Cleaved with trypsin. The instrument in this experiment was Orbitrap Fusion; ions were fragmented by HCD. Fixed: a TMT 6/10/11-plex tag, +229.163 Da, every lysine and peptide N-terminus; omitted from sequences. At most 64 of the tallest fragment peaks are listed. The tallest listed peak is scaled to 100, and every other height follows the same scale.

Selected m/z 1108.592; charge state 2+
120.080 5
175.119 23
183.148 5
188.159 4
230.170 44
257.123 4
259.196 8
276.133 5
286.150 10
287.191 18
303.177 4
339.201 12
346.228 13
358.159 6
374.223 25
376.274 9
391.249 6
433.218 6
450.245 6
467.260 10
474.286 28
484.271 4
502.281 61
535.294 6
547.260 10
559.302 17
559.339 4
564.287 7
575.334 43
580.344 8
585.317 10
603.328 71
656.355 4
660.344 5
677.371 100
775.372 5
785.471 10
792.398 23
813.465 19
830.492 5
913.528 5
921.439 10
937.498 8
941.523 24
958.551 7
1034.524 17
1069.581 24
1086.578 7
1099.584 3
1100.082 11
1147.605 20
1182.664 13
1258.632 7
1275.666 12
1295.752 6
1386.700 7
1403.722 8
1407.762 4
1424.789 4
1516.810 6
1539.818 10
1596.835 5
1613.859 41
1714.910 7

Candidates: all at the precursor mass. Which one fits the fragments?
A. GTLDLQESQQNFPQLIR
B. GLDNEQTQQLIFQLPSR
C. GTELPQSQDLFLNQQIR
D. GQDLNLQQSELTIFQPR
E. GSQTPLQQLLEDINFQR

Option: E; peptide: GSQTPLQQLLEDINFQR. Matches (b and y ions) = 2 for A, 2 for B, 2 for C, 3 for D and 25 for E.

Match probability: 0.99
Matched peaks: y1 (175.119) | y2 (303.177) | y3 (450.245) | y4 (564.287) | y5 (677.371) | y6 (792.398) | y7 (921.439) | y8 (1034.524) | y9 (1147.605) | y10 (1275.666) | y11 (1403.722) | y12 (1516.810) | y13 (1613.859) | y14 (1714.910) | b1 (287.191) | b2 (374.223) | b3 (502.281) | b4 (603.328) | b6 (813.465) | b7 (941.523) | b8 (1069.581) | b9 (1182.664) | b10 (1295.752) | b11 (1424.789) | b12 (1539.818) | y2-NH3 (286.150) | y3-NH3 (433.218) | y4-NH3 (547.260) | y5-NH3 (660.344) | y6-NH3 (775.372) | y10-NH3 (1258.632) | y11-NH3 (1386.700) | y13-NH3 (1596.835) | b3-H2O (484.271) | b4-H2O (585.317) | b11-NH3 (1407.762) | a1 (259.196) | a2 (346.228) | a3 (474.286) | a4 (575.334) | a6 (785.471) | a7 (913.528) | precursor-H2O 2+ (1099.584) | precursor-NH3 2+ (1100.082) | internal-QQ (257.123) | internal-FQ (276.133) | internal-PLQ (339.201) | internal-LED (358.159) | internal-PLQQ (467.260) | internal-PLQQL (580.344) | immonium F (120.080) | tag ion (230.170)